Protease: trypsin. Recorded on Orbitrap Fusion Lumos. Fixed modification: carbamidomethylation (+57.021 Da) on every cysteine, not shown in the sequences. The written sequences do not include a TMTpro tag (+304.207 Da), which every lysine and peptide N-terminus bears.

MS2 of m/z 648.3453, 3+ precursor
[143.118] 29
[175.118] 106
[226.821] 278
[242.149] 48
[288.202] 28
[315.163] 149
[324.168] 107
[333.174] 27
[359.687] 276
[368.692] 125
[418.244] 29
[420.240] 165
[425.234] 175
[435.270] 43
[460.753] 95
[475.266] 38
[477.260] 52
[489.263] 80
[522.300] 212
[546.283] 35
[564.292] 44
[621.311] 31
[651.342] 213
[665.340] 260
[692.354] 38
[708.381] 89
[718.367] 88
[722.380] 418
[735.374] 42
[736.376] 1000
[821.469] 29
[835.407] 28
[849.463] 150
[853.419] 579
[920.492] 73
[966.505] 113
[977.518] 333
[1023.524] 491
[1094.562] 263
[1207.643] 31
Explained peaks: y1 +R at 175.118, y2 +L at 288.202, y3 +F at 435.270, y4 +S at 522.300, y5 +E at 651.342, y6 +A at 722.380, y7 +M at 853.419, y8 +I at 966.505, y9 +G at 1023.524, y10 +A at 1094.562, y11 +I at 1207.643, b1 +N[Deamidated] at 420.240, b2 +G at 477.260, b3 +S at 564.292, b4 +T at 665.340, b5 +A at 736.376, b6 +I at 849.463, b7 +A at 920.492, b8 +G at 977.518, y3-NH3 at 418.244, y7-H2O at 835.407, b3-H2O at 546.283, b5-H2O at 718.367, a5 at 708.381, a6 at 821.469, internal IAG at 242.149
Sequence: N[Deamidated]GSTAIAGIMAESFLR
Confidence in the match: very high, 99%
Mods: deamidation on N1 | Molecular formula: C78[13C]7H140N20[15N]2O27S | Precursor mass error: -0.7 ppm | Share of listed intensity explained: 77% | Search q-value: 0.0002